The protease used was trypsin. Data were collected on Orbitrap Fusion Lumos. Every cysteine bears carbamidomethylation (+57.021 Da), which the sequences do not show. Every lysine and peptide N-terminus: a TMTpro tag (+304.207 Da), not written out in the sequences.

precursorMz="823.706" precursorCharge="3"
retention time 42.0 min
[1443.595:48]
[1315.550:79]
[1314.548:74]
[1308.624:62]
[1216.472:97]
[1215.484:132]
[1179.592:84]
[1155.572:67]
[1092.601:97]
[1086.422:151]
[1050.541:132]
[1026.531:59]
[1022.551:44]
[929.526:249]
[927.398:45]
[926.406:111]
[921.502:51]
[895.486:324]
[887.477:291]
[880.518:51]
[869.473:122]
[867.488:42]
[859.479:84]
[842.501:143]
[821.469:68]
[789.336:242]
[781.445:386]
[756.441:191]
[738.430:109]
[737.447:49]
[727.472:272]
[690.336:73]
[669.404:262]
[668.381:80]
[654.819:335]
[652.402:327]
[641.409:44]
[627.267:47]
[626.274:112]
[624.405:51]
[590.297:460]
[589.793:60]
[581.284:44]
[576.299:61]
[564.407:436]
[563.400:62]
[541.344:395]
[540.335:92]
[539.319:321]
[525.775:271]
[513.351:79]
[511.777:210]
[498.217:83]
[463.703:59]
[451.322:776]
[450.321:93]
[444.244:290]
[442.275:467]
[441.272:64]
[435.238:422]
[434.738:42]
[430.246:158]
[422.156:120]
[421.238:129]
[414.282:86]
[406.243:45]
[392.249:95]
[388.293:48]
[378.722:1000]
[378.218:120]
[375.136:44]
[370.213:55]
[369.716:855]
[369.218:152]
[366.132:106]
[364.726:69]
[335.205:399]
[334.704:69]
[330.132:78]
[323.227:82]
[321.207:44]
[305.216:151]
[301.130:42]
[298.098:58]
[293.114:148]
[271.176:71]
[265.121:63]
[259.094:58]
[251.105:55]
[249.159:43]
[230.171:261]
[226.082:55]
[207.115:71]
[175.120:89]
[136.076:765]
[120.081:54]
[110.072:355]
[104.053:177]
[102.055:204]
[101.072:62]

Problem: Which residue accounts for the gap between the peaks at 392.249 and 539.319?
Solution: Gap: 147.070 | Match: phenylalanine (F) | Residue mass: 147.068

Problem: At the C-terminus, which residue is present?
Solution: R = arginine.

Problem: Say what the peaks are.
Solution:
ion	m/z
Q immonium	101.072
E immonium	102.055
M immonium	104.053
H immonium	110.072
F immonium	120.081
Y immonium	136.076
y1	175.120
intact tag	305.216
ENM internal	375.136
b1	392.249
y6^2+	463.703
y3	498.217
b2	539.319
a3	624.405
y4	626.274
b3	652.402
b4	781.445
y5	789.336
b5	895.486
y6	926.406
b6	1026.531
y7	1086.422
b7	1155.572
y8	1215.484
y9	1314.548
y9 iso1	1315.550
y10	1443.595

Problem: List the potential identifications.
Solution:
- SFLENMEVECHYQCYR (0.99)
Likely co-fragmented peptide: HVQSMYEEAYSDYLK (3+, m/z 824.42): y1 451.322, b2 541.344, y2 564.407, b3 669.404, y3 727.472, b4 756.441, y4 842.501, b5 887.477, y5 929.526, b6 1050.541, y6 1092.601, b7 1179.592, b8 1308.624